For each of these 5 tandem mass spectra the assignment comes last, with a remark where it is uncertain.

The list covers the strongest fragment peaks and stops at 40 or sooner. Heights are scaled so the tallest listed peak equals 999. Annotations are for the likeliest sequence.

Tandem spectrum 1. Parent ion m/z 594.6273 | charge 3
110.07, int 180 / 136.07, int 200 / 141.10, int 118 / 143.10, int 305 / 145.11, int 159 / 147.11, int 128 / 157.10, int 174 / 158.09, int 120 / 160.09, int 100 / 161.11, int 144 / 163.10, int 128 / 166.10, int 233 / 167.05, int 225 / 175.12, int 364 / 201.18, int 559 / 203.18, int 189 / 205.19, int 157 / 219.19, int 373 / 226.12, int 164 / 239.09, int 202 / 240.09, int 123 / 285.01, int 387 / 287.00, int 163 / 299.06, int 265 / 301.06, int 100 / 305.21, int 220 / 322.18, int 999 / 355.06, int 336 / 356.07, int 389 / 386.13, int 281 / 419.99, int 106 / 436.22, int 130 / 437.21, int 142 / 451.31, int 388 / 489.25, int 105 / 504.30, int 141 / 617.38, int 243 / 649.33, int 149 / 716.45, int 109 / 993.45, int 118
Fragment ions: none made
Interpretation: no peptide assigned
Precursor neutral mass: 1780.860 Da

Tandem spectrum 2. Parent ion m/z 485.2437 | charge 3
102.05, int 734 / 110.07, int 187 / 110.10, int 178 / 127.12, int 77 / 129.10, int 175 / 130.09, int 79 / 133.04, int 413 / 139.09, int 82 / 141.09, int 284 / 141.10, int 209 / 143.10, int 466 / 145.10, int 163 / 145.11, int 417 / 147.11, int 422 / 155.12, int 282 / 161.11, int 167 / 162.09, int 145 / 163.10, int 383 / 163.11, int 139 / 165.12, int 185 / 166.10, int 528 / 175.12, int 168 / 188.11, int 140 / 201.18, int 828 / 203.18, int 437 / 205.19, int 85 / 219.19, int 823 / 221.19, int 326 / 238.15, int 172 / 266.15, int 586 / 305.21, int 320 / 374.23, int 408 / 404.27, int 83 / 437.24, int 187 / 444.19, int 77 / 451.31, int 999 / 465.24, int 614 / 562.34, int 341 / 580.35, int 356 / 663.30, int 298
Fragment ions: none made
Interpretation: no peptide assigned
Precursor neutral mass: 1452.709 Da

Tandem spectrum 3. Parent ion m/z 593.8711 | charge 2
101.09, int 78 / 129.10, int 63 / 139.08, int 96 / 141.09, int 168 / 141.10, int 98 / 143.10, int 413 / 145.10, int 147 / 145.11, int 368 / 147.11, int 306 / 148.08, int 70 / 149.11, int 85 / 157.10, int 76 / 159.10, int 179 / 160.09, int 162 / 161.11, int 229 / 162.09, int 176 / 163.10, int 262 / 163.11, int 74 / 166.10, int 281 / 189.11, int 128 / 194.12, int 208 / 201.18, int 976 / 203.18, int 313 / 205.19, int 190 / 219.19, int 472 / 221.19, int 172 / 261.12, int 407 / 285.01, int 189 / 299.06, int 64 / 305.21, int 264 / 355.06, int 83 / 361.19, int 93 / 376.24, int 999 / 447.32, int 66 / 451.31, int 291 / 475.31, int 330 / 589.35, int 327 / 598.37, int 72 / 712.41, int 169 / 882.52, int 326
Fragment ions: none made
Interpretation: unknown
Precursor neutral mass: 1185.728 Da

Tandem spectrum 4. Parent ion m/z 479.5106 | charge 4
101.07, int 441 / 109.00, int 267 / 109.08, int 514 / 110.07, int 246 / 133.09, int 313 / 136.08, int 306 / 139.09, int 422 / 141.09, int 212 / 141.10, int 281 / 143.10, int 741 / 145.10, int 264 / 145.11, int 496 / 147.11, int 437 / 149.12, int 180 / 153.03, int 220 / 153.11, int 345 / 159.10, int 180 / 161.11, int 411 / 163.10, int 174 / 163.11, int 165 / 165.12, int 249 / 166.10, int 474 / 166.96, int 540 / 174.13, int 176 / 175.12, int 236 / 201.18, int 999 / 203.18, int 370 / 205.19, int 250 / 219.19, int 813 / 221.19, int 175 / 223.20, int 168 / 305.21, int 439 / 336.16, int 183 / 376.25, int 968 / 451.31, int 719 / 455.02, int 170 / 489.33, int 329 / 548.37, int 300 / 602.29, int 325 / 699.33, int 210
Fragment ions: none made
Interpretation: unknown
Precursor neutral mass: 1914.013 Da

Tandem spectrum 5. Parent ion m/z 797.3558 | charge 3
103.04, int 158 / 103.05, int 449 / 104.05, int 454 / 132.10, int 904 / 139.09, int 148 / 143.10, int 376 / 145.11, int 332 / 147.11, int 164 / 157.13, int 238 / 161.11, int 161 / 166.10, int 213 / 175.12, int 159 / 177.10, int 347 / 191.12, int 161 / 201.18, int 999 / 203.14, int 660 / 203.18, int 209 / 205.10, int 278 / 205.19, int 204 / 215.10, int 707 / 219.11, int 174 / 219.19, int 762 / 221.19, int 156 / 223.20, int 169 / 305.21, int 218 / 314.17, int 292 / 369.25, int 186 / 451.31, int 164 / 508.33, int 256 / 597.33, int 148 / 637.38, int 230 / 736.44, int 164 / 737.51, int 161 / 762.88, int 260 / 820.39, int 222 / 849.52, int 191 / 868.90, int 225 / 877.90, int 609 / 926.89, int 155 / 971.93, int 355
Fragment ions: none made
Interpretation: no reliable match
Precursor neutral mass: 2389.046 Da

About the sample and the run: Proteolysis was carried out with trypsin. Instrument: Q Exactive HF; fragmentation: HCD.